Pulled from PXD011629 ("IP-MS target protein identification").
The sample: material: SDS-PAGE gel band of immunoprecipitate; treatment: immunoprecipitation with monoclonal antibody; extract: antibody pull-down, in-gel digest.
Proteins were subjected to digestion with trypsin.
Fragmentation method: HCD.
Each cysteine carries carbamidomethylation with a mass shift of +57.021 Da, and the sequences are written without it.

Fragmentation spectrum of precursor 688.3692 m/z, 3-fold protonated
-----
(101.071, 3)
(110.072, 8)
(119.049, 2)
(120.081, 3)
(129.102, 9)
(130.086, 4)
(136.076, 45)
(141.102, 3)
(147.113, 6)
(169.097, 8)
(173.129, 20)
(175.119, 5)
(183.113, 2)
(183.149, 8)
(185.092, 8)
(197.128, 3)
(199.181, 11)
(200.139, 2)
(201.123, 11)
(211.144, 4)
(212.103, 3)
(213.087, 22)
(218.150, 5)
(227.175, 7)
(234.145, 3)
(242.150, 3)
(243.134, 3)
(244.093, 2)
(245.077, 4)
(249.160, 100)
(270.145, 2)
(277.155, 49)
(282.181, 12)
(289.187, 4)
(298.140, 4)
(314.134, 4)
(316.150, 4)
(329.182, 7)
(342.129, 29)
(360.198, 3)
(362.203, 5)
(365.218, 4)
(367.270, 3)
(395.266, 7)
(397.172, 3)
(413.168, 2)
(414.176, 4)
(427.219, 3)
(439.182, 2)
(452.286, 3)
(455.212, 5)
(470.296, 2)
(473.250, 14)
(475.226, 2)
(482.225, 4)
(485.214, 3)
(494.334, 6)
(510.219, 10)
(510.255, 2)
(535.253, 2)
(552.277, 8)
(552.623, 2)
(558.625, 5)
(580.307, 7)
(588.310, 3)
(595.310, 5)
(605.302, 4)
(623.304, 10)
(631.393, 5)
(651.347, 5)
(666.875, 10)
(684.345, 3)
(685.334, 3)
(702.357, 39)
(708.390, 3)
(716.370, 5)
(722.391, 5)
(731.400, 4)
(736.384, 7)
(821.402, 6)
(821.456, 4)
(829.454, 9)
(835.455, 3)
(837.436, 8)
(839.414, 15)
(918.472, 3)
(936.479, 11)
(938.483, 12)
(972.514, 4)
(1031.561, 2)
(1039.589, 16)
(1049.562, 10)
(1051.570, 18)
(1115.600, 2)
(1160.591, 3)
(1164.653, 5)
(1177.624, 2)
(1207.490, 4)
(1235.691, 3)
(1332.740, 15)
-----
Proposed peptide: YILPDEPAIIVHPNW(ox)AAK
Chance of being right: 75%
Alternative assignments: something unlisted (confidence 25%)
Precursor neutral mass: 2062.086 Da
Peaks accounted for: 249.160 a2, 277.155 b2, 136.076 imm. Y, 702.357 y6, 342.129 internal PDE, 213.087 internal PD, 1051.570 y9, 839.414 y7, 1332.740 y12, 473.250 y4-H2O, 938.483 y8, 282.181 internal PAI, 201.123 y2-NH3, 199.181 internal IL-CO, 666.875 y12++, 510.219 internal PDEPA, 623.304 internal PDEPAI, 129.102 y1-H2O, 185.092 internal PD-CO, 837.436 y15++, 169.097 internal PA, 110.072 imm. H, 183.149 internal LP-CO, 395.266 internal PAII, 227.175 internal IL, 147.113 y1, 494.334 internal PAIIV, 1164.653 y10, 558.625 y15+++, 722.391 y13-H2O++, 218.150 y2, 631.393 internal PAIIVH, 455.212 internal LPDE, 605.302 y5, 414.176 internal PNW(ox), 731.400 y13++, 130.086 y1-NH3, 211.144 internal LP, 298.140 internal EPA, 245.077 internal DE, 289.187 y3, 485.214 internal PNW(ox)A, 141.102 internal PA-CO, 212.103 internal PN, 685.334 y6-NH3, 1235.691 y11, 439.182 internal PDEP, 413.168 internal DEPA, 200.139 y2-H2O